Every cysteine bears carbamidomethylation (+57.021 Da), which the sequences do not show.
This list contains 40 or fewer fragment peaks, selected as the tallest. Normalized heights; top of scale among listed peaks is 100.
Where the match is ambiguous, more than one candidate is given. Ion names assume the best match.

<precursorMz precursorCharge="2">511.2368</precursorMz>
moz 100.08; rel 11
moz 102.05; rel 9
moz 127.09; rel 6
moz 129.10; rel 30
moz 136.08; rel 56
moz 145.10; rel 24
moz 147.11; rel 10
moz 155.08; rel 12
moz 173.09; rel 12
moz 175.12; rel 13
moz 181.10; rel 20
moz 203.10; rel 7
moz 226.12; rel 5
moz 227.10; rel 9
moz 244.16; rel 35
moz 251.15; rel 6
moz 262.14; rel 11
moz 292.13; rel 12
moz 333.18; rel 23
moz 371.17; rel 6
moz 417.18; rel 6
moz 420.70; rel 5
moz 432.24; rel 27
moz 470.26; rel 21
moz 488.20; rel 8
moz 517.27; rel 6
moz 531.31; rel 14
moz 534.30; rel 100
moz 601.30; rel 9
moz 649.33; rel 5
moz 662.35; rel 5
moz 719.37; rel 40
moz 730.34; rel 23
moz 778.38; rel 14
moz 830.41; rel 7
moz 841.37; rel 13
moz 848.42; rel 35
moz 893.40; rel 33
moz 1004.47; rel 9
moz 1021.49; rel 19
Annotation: 147.11 -> y1, 244.16 -> y2, 470.26 -> y4, 601.30 -> y5, 730.34 -> y6, 292.13 -> b2, 129.10 -> y1-H2O, 841.37 -> y7-NH3, 420.70 -> y7-H2O^2, 102.05 -> immonium E, 136.08 -> immonium Y
Peptide: YQEMPEPK
Probability: 99%
Monoisotopic mass: 1020.4586 Da
Precursor error: +0.4 ppm
Residues whose order the peaks leave open: Y1-Q2, P5-E6

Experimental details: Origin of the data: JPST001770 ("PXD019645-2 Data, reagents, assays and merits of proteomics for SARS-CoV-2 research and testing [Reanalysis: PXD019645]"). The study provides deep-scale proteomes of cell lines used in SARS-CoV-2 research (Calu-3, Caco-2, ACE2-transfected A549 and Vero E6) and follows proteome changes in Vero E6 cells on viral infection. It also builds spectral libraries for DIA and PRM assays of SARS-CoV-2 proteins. Peptides were produced with trypsin as the protease. The instrument in this experiment was Orbitrap Fusion Lumos.